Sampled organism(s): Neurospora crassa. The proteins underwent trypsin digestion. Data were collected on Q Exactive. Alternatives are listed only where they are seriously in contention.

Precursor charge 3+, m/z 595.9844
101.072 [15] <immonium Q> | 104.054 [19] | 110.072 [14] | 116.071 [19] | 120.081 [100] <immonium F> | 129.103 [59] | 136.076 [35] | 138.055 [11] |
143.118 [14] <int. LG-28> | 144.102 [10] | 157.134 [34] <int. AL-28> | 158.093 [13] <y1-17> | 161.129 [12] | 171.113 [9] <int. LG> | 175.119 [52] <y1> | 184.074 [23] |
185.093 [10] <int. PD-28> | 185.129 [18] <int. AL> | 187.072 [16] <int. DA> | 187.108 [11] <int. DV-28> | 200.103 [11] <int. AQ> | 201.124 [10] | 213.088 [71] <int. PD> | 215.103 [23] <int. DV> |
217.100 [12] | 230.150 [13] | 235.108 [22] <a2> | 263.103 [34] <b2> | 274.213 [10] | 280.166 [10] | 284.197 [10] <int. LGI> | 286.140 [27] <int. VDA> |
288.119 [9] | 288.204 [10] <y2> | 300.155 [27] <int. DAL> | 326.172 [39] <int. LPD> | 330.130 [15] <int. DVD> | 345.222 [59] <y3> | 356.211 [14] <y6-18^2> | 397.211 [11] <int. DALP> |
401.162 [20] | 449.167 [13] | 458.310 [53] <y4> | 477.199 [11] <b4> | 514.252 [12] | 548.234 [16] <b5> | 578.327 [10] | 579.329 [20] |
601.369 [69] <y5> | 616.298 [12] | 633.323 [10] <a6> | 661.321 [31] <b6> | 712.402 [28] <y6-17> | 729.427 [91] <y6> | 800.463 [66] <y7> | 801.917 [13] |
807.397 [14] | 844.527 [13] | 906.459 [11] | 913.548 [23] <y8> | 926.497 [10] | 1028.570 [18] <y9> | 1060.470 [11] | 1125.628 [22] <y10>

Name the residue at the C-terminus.
The residue is arginine (R).

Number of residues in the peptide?
The peptide is 16 residues long.

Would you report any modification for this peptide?
The answer is yes: methylation on E12.

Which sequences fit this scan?
FDVDALPDLAQE[+14.0157]LGIR
Estimated confidence: fairly high, 90%
Runners-up: n/a

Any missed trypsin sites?
Count: 0.